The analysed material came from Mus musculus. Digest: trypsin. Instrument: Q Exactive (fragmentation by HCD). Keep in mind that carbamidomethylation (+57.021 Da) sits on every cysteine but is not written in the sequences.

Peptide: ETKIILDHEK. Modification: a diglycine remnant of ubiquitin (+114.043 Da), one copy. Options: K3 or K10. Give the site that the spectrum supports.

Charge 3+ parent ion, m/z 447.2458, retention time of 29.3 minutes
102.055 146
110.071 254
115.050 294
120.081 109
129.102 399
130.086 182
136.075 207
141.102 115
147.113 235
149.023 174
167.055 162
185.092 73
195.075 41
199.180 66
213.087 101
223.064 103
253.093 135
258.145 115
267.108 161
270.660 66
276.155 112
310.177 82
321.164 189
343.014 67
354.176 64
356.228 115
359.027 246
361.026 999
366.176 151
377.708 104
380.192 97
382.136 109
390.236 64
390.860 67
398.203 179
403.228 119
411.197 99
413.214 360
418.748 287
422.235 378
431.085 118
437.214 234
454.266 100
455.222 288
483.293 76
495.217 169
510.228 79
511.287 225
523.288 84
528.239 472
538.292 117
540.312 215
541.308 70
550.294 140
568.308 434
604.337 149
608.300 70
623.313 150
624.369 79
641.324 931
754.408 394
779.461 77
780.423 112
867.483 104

Putting the modification on K3 matches y(4) at 528.239, y(5) at 641.324 and y(6) at 754.408; putting it on K10 does not. ETK(gg)IILDHEK, modified at K3.

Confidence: high, 99%
Fragment assignments: 147.113 -> y(1) +K, 276.155 -> y(2) +E, 413.214 -> y(3) +H, 528.239 -> y(4) +D, 641.324 -> y(5) +L, 321.164 -> y(5)^2, 754.408 -> y(6) +I, 377.708 -> y(6)^2, 129.102 -> y(1)-H2O, 130.086 -> y(1)-NH3, 258.145 -> y(2)-H2O, 510.228 -> y(4)-H2O, 623.313 -> y(5)-H2O, 213.087 -> b(2)-H2O, 455.222 -> b(3)-H2O, 568.308 -> b(4)-H2O, 102.055 -> a(1), 366.176 -> internal-LDH, 382.136 -> internal-DHE, 495.217 -> internal-LDHE, 110.071 -> imm H